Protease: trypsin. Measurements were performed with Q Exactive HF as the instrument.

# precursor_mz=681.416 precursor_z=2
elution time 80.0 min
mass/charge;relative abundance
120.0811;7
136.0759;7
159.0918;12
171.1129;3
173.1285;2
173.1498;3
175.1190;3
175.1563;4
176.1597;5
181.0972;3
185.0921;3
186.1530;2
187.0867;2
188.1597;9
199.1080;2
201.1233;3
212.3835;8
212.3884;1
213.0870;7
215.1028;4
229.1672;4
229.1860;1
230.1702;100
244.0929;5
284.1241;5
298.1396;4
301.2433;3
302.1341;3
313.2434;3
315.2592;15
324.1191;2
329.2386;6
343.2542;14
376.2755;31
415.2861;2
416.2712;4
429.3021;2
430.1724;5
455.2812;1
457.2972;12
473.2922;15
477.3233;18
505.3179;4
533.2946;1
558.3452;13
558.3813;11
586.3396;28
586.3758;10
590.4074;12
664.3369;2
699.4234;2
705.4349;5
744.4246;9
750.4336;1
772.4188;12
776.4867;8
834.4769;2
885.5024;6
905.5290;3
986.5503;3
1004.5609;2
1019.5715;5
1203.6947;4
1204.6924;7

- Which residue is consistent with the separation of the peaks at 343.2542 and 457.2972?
  Subtraction gives 114.0430, which matches the residue mass of asparagine (N) (114.0429).

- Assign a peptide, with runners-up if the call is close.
  [+229.1629]-INEWLTK[+229.1629] - 99%

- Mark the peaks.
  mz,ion
159.0918,immonium W
230.1702,whole tag
315.2592,a1
343.2542,b1
376.2755,y1
429.3021,a2
430.1724,int(NEW)
457.2972,b2
477.3233,y2
558.3452,a3
586.3396,b3
590.4074,y3
744.4246,a4
772.4188,b4
776.4867,y4
885.5024,b5
905.5290,y5
986.5503,b6
1019.5715,y6

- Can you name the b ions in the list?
  b1, b2, b3, b4, b5 and b6.

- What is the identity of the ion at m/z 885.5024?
  Ion b5 is the peak at m/z 885.5024: the first 5 residues (INEWL), charge 1+.

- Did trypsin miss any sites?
  No, none.